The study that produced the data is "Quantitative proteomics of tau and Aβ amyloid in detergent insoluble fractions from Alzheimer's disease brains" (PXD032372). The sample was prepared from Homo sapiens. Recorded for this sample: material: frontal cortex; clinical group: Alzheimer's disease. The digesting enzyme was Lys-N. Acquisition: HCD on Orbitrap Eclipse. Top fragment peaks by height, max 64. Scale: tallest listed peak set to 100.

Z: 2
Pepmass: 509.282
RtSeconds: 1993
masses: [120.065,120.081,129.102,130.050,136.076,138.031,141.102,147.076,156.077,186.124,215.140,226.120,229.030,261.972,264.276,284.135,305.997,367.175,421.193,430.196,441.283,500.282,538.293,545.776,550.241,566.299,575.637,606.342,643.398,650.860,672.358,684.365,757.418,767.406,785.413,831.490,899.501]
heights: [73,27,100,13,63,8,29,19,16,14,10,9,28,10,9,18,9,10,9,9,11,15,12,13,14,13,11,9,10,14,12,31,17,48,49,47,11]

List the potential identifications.
KAQLNETLT, 0.99

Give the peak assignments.
120.065 (y1 +T), 441.283 (b4), 684.365 (b6 +NE), 785.413 (b7 +T), 215.140 (y2-18), 672.358 (y6-18), 538.293 (b5-17), 767.406 (b7-18), 757.418 (a7), 500.282 (precursor-18^2)

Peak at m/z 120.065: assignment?
m/z 120.065 corresponds to y1, i.e. the last residue (T), charge 1+.

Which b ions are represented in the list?
b4, b6 and b7.